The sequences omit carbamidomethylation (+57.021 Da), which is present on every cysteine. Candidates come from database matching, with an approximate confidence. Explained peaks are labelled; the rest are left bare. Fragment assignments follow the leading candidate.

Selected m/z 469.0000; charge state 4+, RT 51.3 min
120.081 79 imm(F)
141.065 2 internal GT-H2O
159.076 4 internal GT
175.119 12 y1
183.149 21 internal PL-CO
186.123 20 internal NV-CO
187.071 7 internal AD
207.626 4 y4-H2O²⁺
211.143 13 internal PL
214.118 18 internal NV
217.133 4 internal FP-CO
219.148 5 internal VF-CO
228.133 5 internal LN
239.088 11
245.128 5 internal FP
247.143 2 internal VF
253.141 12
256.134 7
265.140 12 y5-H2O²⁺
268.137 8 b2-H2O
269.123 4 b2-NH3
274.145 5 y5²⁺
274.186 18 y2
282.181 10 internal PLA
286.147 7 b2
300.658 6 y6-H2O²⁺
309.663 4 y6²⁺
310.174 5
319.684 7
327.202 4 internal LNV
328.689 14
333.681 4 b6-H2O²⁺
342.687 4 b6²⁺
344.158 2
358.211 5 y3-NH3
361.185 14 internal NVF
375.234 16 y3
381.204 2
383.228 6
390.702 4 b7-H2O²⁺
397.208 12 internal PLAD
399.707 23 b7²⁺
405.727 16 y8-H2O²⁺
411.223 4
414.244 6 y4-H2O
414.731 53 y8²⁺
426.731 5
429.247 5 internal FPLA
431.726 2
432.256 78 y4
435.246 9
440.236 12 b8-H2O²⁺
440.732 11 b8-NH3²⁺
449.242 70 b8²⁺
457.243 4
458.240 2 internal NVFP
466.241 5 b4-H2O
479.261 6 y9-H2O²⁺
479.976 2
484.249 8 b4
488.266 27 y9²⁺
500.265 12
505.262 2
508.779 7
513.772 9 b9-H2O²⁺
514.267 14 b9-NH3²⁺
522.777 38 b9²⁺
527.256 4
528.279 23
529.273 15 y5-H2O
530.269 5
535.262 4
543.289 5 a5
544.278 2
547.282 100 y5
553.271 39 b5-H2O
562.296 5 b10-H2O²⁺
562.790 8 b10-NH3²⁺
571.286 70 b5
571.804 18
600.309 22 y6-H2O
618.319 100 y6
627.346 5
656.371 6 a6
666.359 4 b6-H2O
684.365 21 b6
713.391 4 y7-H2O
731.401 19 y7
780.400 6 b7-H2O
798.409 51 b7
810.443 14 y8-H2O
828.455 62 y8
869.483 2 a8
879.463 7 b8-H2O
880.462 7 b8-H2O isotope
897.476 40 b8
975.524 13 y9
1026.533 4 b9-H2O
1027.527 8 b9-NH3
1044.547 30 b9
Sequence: ERPTSLNVFPLADGTVR selected as M+1 - 0.90
Calculated mass: 1870.9901 Da
Cleavages seen: 14 of 16
Taxon: Homo sapiens
Order taken from the database: E1-R2, P3-T4

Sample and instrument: The specimen is from Homo sapiens. The peptides come from proteins digested with trypsin. Fragmented using HCD.